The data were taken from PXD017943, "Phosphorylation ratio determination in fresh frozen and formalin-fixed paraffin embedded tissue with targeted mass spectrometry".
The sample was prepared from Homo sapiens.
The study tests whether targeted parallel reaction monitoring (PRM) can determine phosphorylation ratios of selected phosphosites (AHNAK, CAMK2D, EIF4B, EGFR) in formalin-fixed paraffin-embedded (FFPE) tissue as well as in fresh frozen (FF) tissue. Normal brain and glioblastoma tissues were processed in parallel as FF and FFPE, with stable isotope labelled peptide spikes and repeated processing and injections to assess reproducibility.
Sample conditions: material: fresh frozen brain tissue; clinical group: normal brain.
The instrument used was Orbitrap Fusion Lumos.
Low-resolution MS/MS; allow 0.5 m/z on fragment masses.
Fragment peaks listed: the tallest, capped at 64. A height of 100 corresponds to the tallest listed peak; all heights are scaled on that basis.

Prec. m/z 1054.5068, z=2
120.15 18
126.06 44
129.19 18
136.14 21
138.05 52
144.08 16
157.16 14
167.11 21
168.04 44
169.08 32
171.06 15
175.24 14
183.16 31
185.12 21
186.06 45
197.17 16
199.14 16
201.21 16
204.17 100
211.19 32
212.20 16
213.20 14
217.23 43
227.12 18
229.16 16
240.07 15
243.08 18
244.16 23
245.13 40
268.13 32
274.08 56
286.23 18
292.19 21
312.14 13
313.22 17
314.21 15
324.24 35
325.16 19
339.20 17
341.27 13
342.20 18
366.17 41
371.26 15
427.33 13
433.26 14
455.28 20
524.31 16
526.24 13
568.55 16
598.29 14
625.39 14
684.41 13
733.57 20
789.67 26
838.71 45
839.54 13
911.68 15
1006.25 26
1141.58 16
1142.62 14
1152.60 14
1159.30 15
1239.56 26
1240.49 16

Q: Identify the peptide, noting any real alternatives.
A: {"TSPFPILLSFENHVDS(ph)PK": "90%", "TSPFPILLS(ph)FENHVDSPK": "10%"}

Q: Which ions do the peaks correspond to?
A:
mz,ion
244.16,y2
526.24,y4
1152.60,y9
1239.56,y10
838.71,y14++
286.23,b3
433.26,b4
129.19,y1-H2O
227.12,y2-NH3
313.22,y3-H3PO4
1141.58,y10-H3PO4
684.41,y12-H3PO4++
171.06,b2-H2O
268.13,b3-H2O
625.39,y5 or b6-H2O
733.57,y12++ or b13-H2O++
789.67,y14-H3PO4++ or y13++
120.15,Imm-F
1142.62,y10-H3PO4 isotope
1240.49,y10 isotope

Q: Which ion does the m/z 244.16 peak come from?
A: The peak at m/z 244.16 is y2: the last 2 residues (PK), charge 1+.

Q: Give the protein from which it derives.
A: 1-phosphatidylinositol 4,5-bisphosphate phosphodiesterase beta-1 (PLCB1, Q9NQ66), residues 402 to 419.

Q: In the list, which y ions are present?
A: y2, y4, y9, y10 and y14.